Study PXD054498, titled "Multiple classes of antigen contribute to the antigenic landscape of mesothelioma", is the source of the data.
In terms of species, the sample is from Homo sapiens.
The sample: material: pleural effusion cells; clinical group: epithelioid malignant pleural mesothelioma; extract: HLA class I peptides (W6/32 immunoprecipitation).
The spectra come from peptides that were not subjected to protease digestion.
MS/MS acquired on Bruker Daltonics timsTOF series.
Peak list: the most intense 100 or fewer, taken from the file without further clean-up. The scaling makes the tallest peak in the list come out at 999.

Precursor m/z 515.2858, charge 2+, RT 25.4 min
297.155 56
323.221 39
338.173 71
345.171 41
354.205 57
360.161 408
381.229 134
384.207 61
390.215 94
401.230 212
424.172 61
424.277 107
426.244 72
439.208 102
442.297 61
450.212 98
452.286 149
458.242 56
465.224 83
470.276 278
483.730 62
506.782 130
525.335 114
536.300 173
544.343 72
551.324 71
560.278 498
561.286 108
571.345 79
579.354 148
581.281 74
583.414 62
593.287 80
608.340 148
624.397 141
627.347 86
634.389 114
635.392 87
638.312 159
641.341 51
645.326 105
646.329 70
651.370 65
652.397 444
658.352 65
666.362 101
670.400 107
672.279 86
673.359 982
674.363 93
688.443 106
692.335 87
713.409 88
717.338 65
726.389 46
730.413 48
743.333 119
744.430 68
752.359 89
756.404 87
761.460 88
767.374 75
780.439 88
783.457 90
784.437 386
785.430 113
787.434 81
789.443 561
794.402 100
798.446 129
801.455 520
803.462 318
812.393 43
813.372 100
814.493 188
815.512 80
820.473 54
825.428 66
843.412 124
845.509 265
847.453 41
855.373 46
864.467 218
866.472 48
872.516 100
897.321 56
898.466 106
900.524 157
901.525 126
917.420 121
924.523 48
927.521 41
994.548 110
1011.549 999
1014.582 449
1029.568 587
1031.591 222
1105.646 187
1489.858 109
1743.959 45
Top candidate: EVKLTVHGF
Conf.: near certain
PTMs: none; Chemical formula: C48H76N12O13; Error: -8.2 ppm; Matched intensity: 41%; Protein: Integrin alpha-4 (ITGA4, P13612); Location: 773-781; Precursor neutral mass: 1028.557 Da
Peaks accounted for: 338.173 (int TVH); 360.161 (y3); 401.230 (y7++); 442.297 (int VKLT); 452.286 (b4-H2O); 506.782 (prec-NH3++); 560.278 (y5); 561.286 (y5 13C); 571.345 (b5); 652.397 (b6-H2O); 670.400 (b6); 673.359 (y6); 674.363 (y6 13C); 783.457 (y7-H2O); 784.437 (y7-NH3); 785.430 (y7-NH3 13C); 789.443 (b7-H2O); 801.455 (y7); 847.453 (b8-NH3); 864.467 (b8); 900.524 (y8); 901.525 (y8 13C); 1029.568 (prec)